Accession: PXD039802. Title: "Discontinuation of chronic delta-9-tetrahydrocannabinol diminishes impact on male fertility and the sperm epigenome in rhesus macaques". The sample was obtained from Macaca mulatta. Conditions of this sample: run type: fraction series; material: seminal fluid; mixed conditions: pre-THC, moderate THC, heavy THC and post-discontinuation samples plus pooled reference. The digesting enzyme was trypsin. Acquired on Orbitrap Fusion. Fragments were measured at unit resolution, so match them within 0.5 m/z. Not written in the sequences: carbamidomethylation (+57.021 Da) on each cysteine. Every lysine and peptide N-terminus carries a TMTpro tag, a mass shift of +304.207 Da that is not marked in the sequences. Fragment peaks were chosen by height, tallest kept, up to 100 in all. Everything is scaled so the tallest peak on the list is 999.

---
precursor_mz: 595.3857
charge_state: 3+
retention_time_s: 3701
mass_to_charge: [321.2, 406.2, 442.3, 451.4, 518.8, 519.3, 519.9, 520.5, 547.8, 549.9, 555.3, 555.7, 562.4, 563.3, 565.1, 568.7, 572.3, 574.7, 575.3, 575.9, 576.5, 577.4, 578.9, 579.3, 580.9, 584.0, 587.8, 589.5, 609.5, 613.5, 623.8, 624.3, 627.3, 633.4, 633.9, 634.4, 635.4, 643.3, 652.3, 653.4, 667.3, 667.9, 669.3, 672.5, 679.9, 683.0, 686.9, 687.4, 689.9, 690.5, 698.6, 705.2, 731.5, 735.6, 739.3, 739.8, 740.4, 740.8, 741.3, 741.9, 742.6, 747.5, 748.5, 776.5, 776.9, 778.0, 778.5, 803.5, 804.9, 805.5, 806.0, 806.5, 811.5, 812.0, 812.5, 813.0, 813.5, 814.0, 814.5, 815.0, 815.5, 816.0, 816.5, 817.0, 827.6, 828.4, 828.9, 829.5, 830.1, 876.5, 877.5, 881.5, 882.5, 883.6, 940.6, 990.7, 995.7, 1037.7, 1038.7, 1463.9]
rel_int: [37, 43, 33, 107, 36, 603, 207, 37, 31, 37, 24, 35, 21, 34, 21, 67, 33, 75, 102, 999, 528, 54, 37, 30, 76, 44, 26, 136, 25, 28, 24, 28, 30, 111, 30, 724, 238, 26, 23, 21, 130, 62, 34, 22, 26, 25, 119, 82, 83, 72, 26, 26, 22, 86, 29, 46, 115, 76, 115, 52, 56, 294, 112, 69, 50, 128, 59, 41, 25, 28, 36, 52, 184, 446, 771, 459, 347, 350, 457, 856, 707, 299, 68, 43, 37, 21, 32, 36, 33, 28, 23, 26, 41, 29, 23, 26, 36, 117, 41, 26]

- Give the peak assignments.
  940.6 y3 +GKK; 1037.7 y4 +P; 575.9 y5^2+ +I; 633.4 y6^2+ +D; 689.9 y7^2+ +L; 406.2 b1 +T; 634.4 b3 +LD; 747.5 b4 +I; 667.3 b7^2+ +PGK; 451.4 y1 or b6^2+; 519.3 b2 or y4^2+; 589.5 precursor-H2O^3+; 635.4 b3 13C; 748.5 b4 13C; 1038.7 y4 13C

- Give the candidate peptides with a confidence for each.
  TLDIPGKK
Assignment confidence: almost certain

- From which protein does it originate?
  VWFA domain-containing protein (LOC715292, F6Q2F7), residues 536 to 543.

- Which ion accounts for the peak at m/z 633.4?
  That's y6^2+ at m/z 633.4, in other words the last 6 residues (DIPGKK), charge 2+.

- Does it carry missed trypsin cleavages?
  The count is 1, after K7.

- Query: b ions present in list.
  b1, b3, b4 and b7.